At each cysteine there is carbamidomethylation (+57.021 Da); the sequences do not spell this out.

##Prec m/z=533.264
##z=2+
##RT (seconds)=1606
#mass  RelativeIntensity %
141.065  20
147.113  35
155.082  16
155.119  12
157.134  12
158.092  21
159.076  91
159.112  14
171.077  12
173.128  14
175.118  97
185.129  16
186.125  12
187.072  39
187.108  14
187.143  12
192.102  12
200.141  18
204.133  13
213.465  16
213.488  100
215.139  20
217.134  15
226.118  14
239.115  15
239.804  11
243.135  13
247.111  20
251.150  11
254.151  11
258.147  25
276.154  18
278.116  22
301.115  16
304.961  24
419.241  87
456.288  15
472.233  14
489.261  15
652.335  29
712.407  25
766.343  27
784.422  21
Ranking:
#1 DANLYNVEK [99%]
Elemental formula: C46H72N12O17
Monoisotopic mass: 1064.5138 Da
From protein: Polyketide synthase Pks13 (pks13, I6X8D2)
Location: 1292-1300
Observed mass: 1064.513 Da
Order not fixed by the main ion series: D1-A2, N6-V7
Ions assigned:
147.113 y1
159.076 a2
187.072 b2
258.147 y2-H2O
276.154 y2
301.115 b3
472.233 y4-NH3
489.261 y4
652.335 y5

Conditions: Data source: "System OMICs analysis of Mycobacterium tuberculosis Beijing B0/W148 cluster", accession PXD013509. Organism of origin: Mycobacterium tuberculosis. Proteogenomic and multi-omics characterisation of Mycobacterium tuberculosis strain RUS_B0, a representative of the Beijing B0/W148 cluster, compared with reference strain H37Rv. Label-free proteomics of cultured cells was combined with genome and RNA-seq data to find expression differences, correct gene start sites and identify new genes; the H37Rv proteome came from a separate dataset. Sample details: material: cells; medium: Middlebrook 7H9 with OADC; extract: whole-cell lysate, in-gel trypsin digest. Cleaved with trypsin. Instrument = Q Exactive.